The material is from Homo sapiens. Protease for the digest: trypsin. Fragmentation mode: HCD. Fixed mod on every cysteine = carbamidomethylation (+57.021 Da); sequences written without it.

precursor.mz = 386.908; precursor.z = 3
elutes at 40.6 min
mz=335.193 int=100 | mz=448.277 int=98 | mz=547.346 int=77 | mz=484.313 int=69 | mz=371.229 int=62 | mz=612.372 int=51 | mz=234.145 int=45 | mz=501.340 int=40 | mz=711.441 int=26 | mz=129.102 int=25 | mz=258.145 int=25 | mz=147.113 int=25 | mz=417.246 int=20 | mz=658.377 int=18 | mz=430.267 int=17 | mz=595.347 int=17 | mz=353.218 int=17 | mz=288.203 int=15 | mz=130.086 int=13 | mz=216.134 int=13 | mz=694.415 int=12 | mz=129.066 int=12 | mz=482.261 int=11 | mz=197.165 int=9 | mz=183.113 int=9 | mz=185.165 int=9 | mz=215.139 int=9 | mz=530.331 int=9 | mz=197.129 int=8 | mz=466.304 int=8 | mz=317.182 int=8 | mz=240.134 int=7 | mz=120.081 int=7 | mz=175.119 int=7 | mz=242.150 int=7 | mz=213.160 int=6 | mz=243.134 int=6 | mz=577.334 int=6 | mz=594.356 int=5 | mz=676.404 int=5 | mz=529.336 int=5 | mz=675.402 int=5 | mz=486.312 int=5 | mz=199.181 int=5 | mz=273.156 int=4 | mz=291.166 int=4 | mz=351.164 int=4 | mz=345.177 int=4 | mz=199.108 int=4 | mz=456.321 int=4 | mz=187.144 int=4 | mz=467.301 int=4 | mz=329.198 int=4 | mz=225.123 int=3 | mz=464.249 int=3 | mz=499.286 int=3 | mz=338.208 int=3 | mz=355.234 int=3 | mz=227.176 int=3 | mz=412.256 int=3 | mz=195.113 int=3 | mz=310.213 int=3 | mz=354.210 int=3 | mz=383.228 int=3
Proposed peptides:
1) KEILQVITSK (0.99)
Monoisotopic mass: 1157.7020 Da
Cleavages seen: 8 of 9
Protein's organism: Homo sapiens
What each peak is:
m/z 129.10: y1-H2O
m/z 130.09: y1-NH3
m/z 147.11: y1
m/z 185.17: int VI-CO
m/z 187.14: int IT-CO
m/z 197.13: int IT-H2O
m/z 199.18: int IL-CO
m/z 213.16: int VI
m/z 215.14: int IT
m/z 216.13: y2-H2O
m/z 225.12: int EI-H2O
m/z 227.18: int IL
m/z 234.15: y2
m/z 240.13: b2-H2O
m/z 242.15: int LQ
m/z 243.13: int EI
m/z 258.15: b2
m/z 317.18: y3-H2O
m/z 329.20: y6-H2O^2
m/z 335.19: y3
m/z 338.21: y6^2
m/z 353.22: b3-H2O
m/z 355.23: int ILQ
m/z 371.23: b3
m/z 430.27: y4-H2O
m/z 448.28: y4
m/z 456.32: a4
m/z 466.30: b4-H2O
m/z 484.31: b4
m/z 529.34: y5-H2O
m/z 547.35: y5
m/z 594.36: b5-H2O
m/z 595.35: b5-NH3
m/z 612.37: b5
m/z 658.38: y6-NH3
m/z 675.40: y6
m/z 694.42: b6-NH3
m/z 711.44: b6